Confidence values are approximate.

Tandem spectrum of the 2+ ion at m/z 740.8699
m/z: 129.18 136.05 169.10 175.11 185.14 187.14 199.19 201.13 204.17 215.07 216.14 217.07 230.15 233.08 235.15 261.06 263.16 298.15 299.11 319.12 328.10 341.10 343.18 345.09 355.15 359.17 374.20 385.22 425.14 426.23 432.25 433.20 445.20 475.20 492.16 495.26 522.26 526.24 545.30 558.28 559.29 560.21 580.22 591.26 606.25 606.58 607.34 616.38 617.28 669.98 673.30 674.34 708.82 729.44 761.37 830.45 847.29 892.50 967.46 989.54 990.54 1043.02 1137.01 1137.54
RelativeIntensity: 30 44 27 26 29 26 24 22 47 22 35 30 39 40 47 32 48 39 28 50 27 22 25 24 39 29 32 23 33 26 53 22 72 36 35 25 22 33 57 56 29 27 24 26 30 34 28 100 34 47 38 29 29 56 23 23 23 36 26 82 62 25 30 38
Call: FDNDPYIALIDGK
Confidence: confident
Molecular formula: C68H101N15O22
Explained intensity: 40%
Annotation: y6 = 616.38, y9 = 989.54, y9 13C = 990.54, y5 = 545.30, y7 = 729.44, y4 = 432.25, y3 = 319.12, b2 = 263.16, y2 = 204.17, a2 = 235.15, immonium Y = 136.05, y8 = 892.50, b4 = 492.16, y6 13C = 617.28, y1-H2O = 129.18, b3-H2O = 359.17, y2-NH3 = 187.14, y9++ = 495.26, b7-H2O = 847.29, y4 13C = 433.20

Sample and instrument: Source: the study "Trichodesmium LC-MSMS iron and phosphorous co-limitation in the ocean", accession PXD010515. Organism(s): Trichodesmium erythraeum IMS101. Conditions of this sample: strain: IMS101. Enzymatic digestion was performed using trypsin. Instrument used: Orbitrap Fusion. Fragment tolerance: 0.5 m/z.